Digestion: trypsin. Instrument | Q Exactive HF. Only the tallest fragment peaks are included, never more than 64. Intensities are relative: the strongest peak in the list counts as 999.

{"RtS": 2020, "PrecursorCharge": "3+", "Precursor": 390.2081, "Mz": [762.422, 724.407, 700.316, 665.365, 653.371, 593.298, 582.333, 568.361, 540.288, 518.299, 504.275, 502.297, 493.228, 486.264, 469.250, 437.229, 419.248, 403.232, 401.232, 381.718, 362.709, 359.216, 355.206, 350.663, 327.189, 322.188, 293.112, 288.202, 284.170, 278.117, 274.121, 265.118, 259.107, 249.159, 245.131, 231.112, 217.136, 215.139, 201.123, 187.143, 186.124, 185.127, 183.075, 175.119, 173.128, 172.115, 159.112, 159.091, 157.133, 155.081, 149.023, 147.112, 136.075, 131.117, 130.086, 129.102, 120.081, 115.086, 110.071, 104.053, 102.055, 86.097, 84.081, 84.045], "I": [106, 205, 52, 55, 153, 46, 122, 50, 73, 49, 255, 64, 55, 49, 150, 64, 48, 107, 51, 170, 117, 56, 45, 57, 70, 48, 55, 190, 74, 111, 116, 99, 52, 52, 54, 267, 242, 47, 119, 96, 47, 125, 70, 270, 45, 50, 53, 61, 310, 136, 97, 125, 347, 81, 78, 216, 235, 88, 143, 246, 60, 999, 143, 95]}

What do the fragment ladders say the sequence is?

Taking the precursor at m/z 390.2081 with its charge of 3+, we get a neutral mass of 1167.602 Da.

y series, C-terminal end first, starting from the mass of water plus a proton (19.018):
y1 147.112: +128.094 = K
y2 284.170: +137.058 = H
y3 355.206: +71.036 = A
y4 469.250: +114.044 = N
y5 582.333: +113.083 = L/I
y6 653.371: +71.038 = A
y7 724.407: +71.036 = A
MH+ minus the last y ion: 444.20 = a gap (residues unknown)

So far the sequence reads <gap 444.20>AALNAHK, with masses in place of the unread parts. Read L as L or I.

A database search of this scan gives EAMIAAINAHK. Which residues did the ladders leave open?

444.20 Da is EAMI, whose residues add up to 444.204.
Calculated mass 1167.607 Da; observed 1167.602 Da.

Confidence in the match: 99%
Peaks accounted for: imm(E-H2O) at 84.045, imm(K-NH3) at 84.081, imm(L/I) at 86.097, a1 at 102.055, imm(M) at 104.053, imm(H) at 110.071, y1-H2O at 129.102, y1-NH3 at 130.086, y1 at 147.112, b2-H2O at 183.075, y2 at 284.170, y6²⁺ at 327.189, y3 at 355.206, y7²⁺ at 362.709, y8²⁺ at 419.248, y4 at 469.250, y5 at 582.333, y6 at 653.371, y7 at 724.407